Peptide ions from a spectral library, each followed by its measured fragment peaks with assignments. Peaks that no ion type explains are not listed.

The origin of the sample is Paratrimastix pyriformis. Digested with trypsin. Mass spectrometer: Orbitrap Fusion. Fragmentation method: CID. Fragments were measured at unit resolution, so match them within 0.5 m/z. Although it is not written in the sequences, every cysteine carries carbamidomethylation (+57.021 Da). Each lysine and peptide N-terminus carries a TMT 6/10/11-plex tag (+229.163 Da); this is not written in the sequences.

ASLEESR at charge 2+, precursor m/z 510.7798
158.10   4 y1-NH3
175.21   6 y1
245.16   5 y2-NH3
262.20   79 y2
301.32   5 b1
388.32   3 b2
391.28   16 y3
602.38   3 a4
630.36   33 b4
631.49   2 b4 iso1
731.36   8 a5
759.37   100 b5
828.39   2 b6-H2O
846.49   10 b6
Assignment confidence: 99%